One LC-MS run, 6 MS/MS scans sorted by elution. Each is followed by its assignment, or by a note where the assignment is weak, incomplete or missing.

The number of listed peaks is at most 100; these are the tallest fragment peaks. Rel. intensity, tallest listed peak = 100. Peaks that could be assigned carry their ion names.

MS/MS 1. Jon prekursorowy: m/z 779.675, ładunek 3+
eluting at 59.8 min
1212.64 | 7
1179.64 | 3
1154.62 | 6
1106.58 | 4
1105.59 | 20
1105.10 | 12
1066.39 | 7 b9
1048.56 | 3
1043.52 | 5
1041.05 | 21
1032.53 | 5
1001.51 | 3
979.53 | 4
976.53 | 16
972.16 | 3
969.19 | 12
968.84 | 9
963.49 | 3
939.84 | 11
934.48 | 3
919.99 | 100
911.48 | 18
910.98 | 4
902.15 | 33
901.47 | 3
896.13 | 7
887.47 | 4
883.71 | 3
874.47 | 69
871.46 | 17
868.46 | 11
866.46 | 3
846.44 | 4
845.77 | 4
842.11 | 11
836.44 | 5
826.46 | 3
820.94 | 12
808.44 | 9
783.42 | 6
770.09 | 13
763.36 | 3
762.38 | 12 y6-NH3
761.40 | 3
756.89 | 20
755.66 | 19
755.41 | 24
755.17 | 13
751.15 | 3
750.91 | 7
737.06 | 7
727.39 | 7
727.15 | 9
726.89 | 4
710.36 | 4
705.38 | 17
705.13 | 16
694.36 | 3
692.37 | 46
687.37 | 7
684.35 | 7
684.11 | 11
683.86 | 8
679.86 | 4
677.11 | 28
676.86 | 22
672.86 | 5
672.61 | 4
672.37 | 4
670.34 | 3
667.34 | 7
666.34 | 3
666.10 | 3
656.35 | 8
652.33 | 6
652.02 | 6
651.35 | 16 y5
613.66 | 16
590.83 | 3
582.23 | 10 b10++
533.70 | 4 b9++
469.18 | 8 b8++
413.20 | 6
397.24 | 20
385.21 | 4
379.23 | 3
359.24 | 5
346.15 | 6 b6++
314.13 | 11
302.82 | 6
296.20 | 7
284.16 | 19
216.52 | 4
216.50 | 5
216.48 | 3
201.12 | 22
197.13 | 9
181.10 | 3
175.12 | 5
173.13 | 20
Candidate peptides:
  RN[-17.0265]GHNEMDEPM[+15.9949]FTQPLMYK, 10%
  RNGHN[-17.0265]EMDEPMFTQPLM[+15.9949]YK, 5%
  RN[-17.0265]GHNEMDEPMFTQPLM[+15.9949]YK, 5%
The fragments leave the site open.

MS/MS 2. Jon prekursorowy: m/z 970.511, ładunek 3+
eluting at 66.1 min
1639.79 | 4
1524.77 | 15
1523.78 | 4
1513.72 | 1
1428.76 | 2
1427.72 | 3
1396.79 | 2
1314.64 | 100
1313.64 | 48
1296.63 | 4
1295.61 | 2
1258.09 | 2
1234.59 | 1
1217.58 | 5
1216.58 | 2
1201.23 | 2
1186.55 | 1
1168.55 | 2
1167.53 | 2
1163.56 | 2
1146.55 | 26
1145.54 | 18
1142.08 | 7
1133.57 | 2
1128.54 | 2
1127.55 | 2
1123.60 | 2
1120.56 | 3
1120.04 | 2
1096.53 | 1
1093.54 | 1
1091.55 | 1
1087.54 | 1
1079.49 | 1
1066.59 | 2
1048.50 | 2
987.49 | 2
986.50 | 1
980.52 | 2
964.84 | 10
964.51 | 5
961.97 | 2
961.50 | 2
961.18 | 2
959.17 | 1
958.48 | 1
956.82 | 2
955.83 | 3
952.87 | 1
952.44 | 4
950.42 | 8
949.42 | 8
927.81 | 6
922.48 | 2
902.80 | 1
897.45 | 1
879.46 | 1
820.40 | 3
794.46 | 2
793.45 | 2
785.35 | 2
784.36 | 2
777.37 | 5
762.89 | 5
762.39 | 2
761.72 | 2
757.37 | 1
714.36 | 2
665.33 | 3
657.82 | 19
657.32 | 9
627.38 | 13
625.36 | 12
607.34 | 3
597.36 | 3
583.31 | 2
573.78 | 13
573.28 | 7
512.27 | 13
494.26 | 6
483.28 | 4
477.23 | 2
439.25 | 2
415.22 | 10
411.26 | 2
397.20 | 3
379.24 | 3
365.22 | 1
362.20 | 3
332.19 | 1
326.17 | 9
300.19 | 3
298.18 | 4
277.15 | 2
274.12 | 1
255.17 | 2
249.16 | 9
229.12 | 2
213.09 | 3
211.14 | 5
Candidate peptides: no confident match

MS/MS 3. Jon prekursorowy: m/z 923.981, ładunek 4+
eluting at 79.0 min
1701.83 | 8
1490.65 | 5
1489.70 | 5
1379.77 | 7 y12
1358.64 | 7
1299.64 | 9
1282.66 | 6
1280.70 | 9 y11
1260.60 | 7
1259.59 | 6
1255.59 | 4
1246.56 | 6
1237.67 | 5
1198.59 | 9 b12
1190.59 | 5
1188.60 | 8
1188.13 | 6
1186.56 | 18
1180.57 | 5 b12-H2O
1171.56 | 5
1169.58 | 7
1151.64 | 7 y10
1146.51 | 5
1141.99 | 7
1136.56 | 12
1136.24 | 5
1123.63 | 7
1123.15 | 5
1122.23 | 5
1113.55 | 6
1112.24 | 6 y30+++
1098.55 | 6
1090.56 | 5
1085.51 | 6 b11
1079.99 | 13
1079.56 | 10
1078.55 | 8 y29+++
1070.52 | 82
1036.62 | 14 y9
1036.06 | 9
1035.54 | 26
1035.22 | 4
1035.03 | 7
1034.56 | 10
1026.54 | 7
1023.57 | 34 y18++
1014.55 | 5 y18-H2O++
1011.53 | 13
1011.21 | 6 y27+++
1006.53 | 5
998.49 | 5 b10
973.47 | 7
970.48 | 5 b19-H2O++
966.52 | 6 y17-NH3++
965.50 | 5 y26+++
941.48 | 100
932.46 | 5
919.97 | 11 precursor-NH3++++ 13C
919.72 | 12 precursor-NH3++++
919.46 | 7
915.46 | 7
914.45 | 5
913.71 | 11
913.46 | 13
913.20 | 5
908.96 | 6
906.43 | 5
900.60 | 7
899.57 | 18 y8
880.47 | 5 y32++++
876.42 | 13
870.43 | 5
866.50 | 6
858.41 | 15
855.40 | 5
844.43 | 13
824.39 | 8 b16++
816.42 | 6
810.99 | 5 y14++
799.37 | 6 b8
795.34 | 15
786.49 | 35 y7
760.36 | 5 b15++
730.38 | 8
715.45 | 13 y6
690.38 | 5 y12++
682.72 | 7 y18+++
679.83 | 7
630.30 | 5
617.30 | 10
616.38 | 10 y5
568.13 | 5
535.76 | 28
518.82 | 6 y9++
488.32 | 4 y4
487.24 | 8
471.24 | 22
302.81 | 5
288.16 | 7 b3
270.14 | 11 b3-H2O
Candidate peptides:
  SSLATMAHAQSLVEAQPNVDKLVEDHLAVQSLIR plus a sodium ion in place of a proton (+21.982 Da), site not determined, 90%

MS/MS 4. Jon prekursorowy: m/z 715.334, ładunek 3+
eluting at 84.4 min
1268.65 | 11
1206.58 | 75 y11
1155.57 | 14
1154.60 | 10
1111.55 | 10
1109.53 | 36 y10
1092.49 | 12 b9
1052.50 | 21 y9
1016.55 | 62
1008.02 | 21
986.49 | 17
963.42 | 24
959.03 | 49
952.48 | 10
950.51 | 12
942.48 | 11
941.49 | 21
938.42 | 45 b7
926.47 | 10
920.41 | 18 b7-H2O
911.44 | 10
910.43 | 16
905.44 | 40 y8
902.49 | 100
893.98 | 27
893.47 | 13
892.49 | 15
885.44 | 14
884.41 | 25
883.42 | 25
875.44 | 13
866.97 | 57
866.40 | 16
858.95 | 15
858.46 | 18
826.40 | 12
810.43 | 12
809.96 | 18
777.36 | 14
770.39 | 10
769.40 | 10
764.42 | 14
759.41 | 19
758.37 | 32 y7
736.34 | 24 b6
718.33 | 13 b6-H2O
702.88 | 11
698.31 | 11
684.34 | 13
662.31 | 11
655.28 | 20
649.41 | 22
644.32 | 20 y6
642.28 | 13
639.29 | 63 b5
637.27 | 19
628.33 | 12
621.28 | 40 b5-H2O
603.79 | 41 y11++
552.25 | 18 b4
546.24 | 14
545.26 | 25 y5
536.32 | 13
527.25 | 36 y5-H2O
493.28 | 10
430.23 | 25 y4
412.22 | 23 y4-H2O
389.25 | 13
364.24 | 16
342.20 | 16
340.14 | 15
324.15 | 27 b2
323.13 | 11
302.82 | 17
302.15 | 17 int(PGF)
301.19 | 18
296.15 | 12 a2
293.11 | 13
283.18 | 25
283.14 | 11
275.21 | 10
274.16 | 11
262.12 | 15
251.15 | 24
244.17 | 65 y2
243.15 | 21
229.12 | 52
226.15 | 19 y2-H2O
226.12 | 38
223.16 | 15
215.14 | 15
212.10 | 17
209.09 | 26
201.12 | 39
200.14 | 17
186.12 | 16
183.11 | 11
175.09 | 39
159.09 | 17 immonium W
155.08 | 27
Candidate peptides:
  HWLDSPW[+15.9949]PGFFNVDGEPK, 75%

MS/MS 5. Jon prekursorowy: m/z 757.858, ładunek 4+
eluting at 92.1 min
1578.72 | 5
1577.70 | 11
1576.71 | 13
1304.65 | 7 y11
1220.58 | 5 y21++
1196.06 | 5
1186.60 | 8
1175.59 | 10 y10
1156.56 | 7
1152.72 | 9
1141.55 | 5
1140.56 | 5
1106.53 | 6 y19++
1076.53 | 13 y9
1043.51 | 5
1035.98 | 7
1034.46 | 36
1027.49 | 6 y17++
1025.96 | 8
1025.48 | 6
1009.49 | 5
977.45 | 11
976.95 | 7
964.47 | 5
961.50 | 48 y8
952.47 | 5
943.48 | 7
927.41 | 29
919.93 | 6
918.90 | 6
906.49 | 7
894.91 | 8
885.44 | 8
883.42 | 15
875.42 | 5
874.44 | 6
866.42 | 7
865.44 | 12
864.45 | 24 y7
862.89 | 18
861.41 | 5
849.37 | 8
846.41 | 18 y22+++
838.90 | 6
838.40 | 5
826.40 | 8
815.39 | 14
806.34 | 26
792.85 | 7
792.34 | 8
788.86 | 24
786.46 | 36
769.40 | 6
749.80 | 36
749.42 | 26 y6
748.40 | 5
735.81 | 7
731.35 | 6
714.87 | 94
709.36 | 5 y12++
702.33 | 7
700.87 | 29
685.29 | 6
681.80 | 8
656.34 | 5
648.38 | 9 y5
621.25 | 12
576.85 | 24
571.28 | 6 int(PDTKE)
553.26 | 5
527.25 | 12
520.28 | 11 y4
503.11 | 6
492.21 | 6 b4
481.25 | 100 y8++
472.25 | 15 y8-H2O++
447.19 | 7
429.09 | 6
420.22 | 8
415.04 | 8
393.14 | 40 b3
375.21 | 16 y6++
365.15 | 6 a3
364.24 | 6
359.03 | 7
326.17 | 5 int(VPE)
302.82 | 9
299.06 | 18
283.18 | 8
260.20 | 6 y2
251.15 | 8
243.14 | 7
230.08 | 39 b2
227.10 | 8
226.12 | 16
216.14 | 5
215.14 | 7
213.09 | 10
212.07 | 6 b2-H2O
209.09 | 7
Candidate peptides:
  DNYVPEVSALDQEIIEVDPDTKEMLK with a potassium ion in place of a proton (+37.956 Da); the site is not settled, 90%

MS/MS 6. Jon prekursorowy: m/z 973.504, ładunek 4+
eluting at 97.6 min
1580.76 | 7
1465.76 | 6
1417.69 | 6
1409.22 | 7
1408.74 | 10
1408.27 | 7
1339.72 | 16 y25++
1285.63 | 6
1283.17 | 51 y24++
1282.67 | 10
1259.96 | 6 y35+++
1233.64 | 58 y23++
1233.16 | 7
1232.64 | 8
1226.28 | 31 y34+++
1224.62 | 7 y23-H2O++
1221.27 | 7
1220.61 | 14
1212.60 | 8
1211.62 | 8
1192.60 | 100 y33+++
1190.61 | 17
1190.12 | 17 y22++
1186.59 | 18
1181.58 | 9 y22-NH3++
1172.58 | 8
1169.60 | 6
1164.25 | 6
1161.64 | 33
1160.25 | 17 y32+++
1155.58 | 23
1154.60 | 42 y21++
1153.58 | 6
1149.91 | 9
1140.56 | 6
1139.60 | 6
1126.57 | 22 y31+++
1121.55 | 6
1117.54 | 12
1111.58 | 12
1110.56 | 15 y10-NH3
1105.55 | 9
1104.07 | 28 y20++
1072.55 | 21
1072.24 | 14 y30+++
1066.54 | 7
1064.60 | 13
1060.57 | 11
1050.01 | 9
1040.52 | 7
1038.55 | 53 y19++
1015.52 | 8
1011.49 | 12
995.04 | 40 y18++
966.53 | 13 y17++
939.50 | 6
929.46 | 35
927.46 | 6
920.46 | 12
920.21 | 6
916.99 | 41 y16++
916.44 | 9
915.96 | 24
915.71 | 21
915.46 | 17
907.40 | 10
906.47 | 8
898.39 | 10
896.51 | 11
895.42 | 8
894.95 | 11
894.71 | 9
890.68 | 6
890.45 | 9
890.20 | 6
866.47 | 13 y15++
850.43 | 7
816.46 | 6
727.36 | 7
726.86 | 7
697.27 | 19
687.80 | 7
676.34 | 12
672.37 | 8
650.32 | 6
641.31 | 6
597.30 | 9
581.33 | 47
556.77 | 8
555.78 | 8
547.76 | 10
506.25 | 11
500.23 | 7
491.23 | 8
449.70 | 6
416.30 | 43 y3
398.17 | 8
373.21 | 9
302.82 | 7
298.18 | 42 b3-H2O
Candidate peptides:
  LTTPTYGDLNHLVSATMSGVTTSLRFP[+15.9949]GQLNADLRK, 60%

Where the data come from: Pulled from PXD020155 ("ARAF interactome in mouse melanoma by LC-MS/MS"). Sample origin: Mus musculus. The sample: strain: NRAS-mutated mouse melanoma cells; material: cultured melanoma cells; medium: HAM F-12 with 10% fetal bovine serum; extract: anti-ARAF immunoprecipitation, on-bead tryptic digest. The protease here was trypsin. Fragmentation: HCD; instrument: Q Exactive HF-X.